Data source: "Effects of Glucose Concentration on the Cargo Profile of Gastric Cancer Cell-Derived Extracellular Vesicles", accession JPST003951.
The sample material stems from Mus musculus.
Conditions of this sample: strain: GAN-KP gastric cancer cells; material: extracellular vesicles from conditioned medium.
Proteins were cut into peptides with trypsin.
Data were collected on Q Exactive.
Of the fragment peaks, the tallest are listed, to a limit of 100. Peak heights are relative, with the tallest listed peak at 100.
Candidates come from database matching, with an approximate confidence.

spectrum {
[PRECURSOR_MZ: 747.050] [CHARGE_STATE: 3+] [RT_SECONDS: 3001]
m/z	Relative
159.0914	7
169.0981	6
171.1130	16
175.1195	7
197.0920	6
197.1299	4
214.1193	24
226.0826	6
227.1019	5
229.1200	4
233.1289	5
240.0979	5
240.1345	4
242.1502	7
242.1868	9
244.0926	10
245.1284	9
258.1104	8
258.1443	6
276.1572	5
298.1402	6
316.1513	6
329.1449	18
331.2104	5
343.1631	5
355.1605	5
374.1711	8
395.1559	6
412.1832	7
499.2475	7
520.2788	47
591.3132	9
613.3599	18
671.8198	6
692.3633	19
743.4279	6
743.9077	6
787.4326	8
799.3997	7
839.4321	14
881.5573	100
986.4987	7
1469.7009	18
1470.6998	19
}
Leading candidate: VNESVIKPEQEFFTAPFEK
Probability: 99%
Modifications: none; Monoisotopic mass: 2238.1208 Da; Backbone bonds with an ion: 10 of 18
Assignments: b2-NH3 at 197.0920 | b2 at 214.1193 | y2-H2O at 258.1443 | y2 at 276.1572 | internal ESV-H2O at 298.1402 | internal ESV at 316.1513 | b3 at 343.1631 | internal PEQ at 355.1605 | internal PFE at 374.1711 | b4-H2O at 412.1832 | y4 at 520.2788 | y5 at 591.3132 | y6 at 692.3633 | y13^2+ at 799.3997 | y7 at 839.4321 | y8 at 986.4987 | y12 at 1469.7009 | y12 isotope at 1470.6998